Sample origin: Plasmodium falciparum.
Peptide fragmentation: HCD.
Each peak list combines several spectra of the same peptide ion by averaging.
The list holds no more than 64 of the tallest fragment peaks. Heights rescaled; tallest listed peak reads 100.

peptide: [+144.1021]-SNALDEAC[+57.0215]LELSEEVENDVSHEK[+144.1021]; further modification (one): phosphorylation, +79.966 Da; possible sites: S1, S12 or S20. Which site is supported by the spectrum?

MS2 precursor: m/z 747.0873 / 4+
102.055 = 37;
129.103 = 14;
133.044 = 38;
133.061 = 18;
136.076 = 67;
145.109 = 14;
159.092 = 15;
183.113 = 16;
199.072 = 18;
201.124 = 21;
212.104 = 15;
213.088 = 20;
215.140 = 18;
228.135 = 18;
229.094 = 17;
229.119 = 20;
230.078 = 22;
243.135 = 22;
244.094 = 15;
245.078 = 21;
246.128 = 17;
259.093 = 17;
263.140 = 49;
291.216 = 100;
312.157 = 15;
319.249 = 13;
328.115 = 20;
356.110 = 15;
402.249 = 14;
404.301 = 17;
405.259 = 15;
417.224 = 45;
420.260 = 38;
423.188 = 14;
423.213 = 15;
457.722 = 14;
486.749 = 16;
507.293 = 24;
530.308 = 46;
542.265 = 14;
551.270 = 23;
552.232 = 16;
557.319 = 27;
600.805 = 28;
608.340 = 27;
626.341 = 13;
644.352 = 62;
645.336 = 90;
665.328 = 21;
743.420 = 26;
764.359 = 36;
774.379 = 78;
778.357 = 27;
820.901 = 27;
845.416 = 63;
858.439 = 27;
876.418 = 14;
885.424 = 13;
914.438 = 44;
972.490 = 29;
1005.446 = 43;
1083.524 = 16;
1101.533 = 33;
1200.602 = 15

y9^2+ at 600.805, y4 at 644.352 and y7 at 972.490: consistent with S12, not with S20. There is a fit between b5 at 645.336, b6 at 774.379 and b7 at 845.416 and S12, and none between b5 at 645.336, b6 at 774.379 and b7 at 845.416 and S1. The peptide is [+144.1021]-SNALDEAC[+57.0215]LELS[+79.9663]EEVENDVSHEK[+144.1021]; the site is S12.

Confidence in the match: 99%
Ions assigned:
  102.055 immonium E
  133.044 immonium C(cam)
  145.109 whole tag
  201.124 internal LD-CO
  215.140 internal LE-CO
  229.119 internal LD
  230.078 internal ND
  243.135 internal LE
  244.094 internal EN
  245.078 internal DE
  259.093 internal EE
  291.216 y1
  402.249 y2-H2O
  417.224 b3
  420.260 y2
  486.749 y7^2+
  530.308 b4
  542.265 y8-H2O^2+
  551.270 y8^2+
  557.319 y3
  600.805 y9^2+
  626.341 y4-H2O
  644.352 y4
  645.336 b5
  665.328 y10^2+
  743.420 y5
  764.359 y12-H3PO4^2+
  774.379 b6
  820.901 y13-H3PO4^2+
  845.416 b7
  858.439 y6
  885.424 y14-H3PO4^2+
  972.490 y7
  1005.446 b8
  1083.524 y8-H2O
  1101.533 y8
  1200.602 y9